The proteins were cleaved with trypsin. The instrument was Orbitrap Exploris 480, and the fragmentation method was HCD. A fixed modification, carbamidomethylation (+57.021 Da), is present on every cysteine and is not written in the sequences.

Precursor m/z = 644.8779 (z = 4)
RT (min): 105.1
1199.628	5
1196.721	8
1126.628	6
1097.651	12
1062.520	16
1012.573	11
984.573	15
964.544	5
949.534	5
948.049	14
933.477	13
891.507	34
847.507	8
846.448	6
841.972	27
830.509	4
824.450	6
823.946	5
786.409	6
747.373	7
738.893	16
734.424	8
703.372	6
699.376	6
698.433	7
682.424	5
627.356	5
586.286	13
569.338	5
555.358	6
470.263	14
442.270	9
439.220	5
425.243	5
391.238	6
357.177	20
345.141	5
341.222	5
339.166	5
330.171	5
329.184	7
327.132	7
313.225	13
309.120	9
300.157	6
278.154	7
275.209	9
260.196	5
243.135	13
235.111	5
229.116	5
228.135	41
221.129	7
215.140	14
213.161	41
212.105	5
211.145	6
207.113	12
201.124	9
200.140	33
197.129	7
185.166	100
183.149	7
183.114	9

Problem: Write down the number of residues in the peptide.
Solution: 24 residues long.

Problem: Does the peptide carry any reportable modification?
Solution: The answer is no.

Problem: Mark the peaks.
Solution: 185.17 a2, 197.13 int. LT-H2O, 200.14 int. AK, 213.16 b2, 215.14 int. LT, 228.14 int. NL, 243.14 int. LE, 275.21 y2, 300.16 int. GLE, 329.18 int. LTN, 341.22 int. LGGL, 357.18 int. GGLE, 442.27 int. LTNL, 682.42 b7, 698.43 y12++, 734.42 y6, 841.97 y15++, 847.51 y7, 891.51 y16++, 948.05 y17++, 984.57 y8, 1012.57 y18++, 1097.65 y9, 1196.72 y10

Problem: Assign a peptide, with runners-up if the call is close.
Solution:
* LVLGGLEIVGDDAKVIHLTNLMKK, probability 99%

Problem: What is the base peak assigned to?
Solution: For m/z 185.166, the assignment is a2: the first 2 residues (LV), charge 1+, minus CO.

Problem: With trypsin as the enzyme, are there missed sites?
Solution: No cut occurred after K14 and K23, so the count is 2.

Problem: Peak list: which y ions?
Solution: y2, y6, y7, y8, y9, y10, y12, y15, y16, y17 and y18.